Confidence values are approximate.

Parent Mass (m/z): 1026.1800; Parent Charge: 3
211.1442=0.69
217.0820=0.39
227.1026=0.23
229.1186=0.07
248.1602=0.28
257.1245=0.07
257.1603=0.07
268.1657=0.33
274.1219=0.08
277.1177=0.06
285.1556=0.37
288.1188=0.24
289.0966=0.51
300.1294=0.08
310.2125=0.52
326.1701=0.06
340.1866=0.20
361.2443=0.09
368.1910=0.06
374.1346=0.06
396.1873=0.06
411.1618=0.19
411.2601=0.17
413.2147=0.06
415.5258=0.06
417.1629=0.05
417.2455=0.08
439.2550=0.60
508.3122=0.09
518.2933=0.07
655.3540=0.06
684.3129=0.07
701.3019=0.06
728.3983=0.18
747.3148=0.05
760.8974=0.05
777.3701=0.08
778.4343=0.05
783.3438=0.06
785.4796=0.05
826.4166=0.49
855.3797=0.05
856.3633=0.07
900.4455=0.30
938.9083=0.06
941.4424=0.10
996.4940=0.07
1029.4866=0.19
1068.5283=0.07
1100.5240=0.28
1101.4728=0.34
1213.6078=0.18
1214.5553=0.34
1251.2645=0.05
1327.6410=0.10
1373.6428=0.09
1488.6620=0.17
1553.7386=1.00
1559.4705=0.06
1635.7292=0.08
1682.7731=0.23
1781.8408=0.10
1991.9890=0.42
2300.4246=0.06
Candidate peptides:
- ATIC(+57.02)QQNGLVPIVEPEILC(+57.02)DGNHTLER (confidence 0.90)
Modifications: carbamidomethylation on C4 and carbamidomethylation on C19
Molecular formula: C130H214N38O44S2
Matched intensity: 51%
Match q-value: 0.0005
Neutral mass: 3075.518 Da
Peptide ends: one end was not made by the enzyme
Ions assigned: 268.1657 [b3-18], 285.1556 [internal NGL], 300.1294 [internal QNG], 310.2125 [internal LVP], 326.1701 [internal VEP], 340.1866 [internal PEI], 413.2147 [internal QNGL], 417.2455 [y3], 439.2550 [internal PIVE], 518.2933 [y4], 655.3540 [y5], 684.3129 [b6-18], 777.3701 [y13^2], 826.4166 [y7], 855.3797 [b8-18], 856.3633 [b8-17], 941.4424 [y8], 996.4940 [y17^2], 1101.4728 [y9], 1214.5553 [y10], 1327.6410 [y11], 1553.7386 [y13], 1682.7731 [y14], 1781.8408 [y15], 1991.9890 [y17]

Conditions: For digestion, trypsin was used. Instrument = Q Exactive.